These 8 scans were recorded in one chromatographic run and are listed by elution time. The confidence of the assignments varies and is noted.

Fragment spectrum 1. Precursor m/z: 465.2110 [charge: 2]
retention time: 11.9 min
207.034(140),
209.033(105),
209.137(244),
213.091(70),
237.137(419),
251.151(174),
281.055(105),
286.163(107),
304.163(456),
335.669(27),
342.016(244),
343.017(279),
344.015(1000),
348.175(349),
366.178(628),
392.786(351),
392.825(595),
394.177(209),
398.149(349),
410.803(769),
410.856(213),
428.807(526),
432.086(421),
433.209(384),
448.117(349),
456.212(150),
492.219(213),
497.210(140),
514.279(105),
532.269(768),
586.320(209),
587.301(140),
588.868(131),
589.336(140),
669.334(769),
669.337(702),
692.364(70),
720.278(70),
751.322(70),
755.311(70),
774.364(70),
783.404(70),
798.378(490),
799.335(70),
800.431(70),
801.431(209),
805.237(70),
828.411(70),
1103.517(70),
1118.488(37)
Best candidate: none found

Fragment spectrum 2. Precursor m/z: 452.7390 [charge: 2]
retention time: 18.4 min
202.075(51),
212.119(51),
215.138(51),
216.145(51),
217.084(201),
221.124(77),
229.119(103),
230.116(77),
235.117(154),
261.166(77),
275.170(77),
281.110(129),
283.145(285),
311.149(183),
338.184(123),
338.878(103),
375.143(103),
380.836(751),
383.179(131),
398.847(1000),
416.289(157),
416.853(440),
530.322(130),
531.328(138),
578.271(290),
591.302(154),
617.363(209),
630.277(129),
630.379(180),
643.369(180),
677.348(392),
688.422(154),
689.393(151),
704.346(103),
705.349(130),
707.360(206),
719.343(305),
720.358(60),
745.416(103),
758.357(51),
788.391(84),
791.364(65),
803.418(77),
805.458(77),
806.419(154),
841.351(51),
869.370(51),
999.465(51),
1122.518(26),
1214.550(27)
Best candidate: TDASAALQK
Confidence: 90%
Annotated peaks:
202.075(51) ?,
212.119(51) ?,
215.138(51) ?,
216.145(51) ?,
217.084(201) b_2,
221.124(77) ?,
229.119(103) ?,
230.116(77) ?,
235.117(154) ?,
261.166(77) ?,
275.170(77) y_2,
281.110(129) ?,
283.145(285) ?,
311.149(183) ?,
338.184(123) ?,
338.878(103) ?,
375.143(103) b_4,
380.836(751) ?,
383.179(131) ?,
398.847(1000) ?,
416.289(157) ?,
416.853(440) ?,
530.322(130) y_5,
531.328(138) ?,
578.271(290) ?,
591.302(154) ?,
617.363(209) y_6,
630.277(129) ?,
630.379(180) ?,
643.369(180) ?,
677.348(392) ?,
688.422(154) ?,
689.393(151) ?,
704.346(103) ?,
705.349(130) ?,
707.360(206) ?,
719.343(305) ?,
720.358(60) ?,
745.416(103) ?,
758.357(51) b_8,
788.391(84) ?,
791.364(65) ?,
803.418(77) y_8,
805.458(77) ?,
806.419(154) ?,
841.351(51) ?,
869.370(51) ?,
999.465(51) ?,
1122.518(26) ?,
1214.550(27) ?

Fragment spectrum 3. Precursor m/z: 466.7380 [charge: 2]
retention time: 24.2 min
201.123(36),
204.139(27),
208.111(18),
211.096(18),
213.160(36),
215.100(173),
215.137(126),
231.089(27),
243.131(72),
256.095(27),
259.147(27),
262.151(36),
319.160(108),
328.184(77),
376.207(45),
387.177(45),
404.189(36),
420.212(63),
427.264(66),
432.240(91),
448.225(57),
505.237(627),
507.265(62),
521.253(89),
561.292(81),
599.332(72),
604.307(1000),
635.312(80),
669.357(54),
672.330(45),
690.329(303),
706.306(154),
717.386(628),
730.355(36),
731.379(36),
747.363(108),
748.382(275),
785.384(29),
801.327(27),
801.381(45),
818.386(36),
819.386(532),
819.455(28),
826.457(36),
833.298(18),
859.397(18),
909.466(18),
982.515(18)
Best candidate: IEELEGSR
Confidence: 50%
Annotated peaks:
201.123(36) ?,
204.139(27) ?,
208.111(18) ?,
211.096(18) ?,
213.160(36) ?,
215.100(173) ?,
215.137(126) a_2,
231.089(27) ?,
243.131(72) b_2,
256.095(27) ?,
259.147(27) ?,
262.151(36) y_2,
319.160(108) ?,
328.184(77) ?,
376.207(45) ?,
387.177(45) ?,
404.189(36) ?,
420.212(63) ?,
427.264(66) ?,
432.240(91) ?,
448.225(57) ?,
505.237(627) ?,
507.265(62) ?,
521.253(89) ?,
561.292(81) y_5,
599.332(72) ?,
604.307(1000) ?,
635.312(80) ?,
669.357(54) ?,
672.330(45) y_6-H2O,
690.329(303) y_6,
706.306(154) ?,
717.386(628) ?,
730.355(36) ?,
731.379(36) ?,
747.363(108) ?,
748.382(275) ?,
785.384(29) ?,
801.327(27) ?,
801.381(45) y_7-H2O,
818.386(36) ?,
819.386(532) y_7,
819.455(28) ?,
826.457(36) ?,
833.298(18) ?,
859.397(18) ?,
909.466(18) ?,
982.515(18) ?

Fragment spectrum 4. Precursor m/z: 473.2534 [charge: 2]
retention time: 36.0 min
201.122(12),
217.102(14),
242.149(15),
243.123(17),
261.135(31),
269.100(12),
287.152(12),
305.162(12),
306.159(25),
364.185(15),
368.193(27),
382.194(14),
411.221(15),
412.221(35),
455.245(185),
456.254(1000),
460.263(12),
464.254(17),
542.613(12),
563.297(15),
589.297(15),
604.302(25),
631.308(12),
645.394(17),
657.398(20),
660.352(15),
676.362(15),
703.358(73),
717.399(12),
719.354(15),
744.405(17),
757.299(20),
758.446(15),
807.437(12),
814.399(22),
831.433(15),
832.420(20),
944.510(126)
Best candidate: not identified

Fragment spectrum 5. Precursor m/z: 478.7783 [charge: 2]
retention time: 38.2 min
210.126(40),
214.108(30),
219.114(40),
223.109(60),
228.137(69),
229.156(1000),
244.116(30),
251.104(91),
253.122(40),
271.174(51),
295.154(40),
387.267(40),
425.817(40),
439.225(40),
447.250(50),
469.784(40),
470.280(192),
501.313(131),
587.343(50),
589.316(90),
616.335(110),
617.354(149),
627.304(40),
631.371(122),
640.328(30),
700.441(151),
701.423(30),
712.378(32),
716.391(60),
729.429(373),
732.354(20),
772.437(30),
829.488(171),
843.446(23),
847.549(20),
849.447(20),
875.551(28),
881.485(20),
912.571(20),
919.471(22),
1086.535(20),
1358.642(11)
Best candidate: QVIDNVIR
Confidence: 80%
Annotated peaks:
210.126(40) b_2-H2O,
214.108(30) ?,
219.114(40) ?,
223.109(60) ?,
228.137(69) b_2,
229.156(1000) ?,
244.116(30) ?,
251.104(91) ?,
253.122(40) ?,
271.174(51) y_2-NH3,
295.154(40) ?,
387.267(40) y_3,
425.817(40) ?,
439.225(40) b_4-NH3,
447.250(50) ?,
469.784(40) ?,
470.280(192) ?,
501.313(131) y_4,
587.343(50) ?,
589.316(90) ?,
616.335(110) y_5,
617.354(149) ?,
627.304(40) ?,
631.371(122) ?,
640.328(30) ?,
700.441(151) ?,
701.423(30) ?,
712.378(32) ?,
716.391(60) ?,
729.429(373) y_6,
732.354(20) ?,
772.437(30) ?,
829.488(171) ?,
843.446(23) ?,
847.549(20) ?,
849.447(20) ?,
875.551(28) ?,
881.485(20) ?,
912.571(20) ?,
919.471(22) ?,
1086.535(20) ?,
1358.642(11) ?

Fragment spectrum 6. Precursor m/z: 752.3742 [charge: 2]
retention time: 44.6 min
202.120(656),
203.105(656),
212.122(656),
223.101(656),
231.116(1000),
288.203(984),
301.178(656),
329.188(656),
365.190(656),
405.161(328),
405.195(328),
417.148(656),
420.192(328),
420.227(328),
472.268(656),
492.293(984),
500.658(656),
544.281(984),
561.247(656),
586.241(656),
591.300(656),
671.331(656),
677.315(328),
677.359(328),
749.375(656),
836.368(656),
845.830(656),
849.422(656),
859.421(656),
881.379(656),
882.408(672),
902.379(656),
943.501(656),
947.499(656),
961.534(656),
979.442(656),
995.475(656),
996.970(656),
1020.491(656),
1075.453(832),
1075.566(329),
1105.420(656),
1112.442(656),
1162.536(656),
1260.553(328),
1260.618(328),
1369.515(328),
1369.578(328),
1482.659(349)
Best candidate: unknown

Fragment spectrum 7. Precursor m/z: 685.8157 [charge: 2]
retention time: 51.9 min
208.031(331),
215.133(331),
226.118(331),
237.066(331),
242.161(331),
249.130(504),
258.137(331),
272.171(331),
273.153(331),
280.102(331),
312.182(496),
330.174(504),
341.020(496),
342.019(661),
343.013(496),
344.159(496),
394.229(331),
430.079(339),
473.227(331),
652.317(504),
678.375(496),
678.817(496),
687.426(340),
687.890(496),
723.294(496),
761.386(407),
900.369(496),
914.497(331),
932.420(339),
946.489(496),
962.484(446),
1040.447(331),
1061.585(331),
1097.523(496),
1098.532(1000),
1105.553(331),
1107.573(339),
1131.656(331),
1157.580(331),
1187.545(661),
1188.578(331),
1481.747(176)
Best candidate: none found

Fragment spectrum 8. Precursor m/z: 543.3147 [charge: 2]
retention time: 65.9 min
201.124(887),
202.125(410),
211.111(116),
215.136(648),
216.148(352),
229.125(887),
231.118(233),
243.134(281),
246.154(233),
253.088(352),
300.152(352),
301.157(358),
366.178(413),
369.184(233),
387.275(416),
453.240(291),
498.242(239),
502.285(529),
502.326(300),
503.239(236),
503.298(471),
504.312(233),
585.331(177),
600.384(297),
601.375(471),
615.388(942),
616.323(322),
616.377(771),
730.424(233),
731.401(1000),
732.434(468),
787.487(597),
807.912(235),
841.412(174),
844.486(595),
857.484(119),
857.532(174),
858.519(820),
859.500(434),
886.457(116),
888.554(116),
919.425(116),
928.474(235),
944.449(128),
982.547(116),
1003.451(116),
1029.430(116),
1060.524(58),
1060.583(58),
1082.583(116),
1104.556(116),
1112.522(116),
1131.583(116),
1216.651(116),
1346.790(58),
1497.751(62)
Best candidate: unidentified

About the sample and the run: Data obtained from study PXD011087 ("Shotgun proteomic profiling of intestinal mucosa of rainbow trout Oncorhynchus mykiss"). This one is from Oncorhynchus mykiss. Sample conditions: material: posterior intestinal mucosa; treatment: Yersinia ruckeri biotype 2 (A7959-11) bath exposure; time: 3 days post exposure; extract: FASP tryptic digest. Enzyme used for proteolysis: trypsin. These spectra were measured on TripleTOF 5600.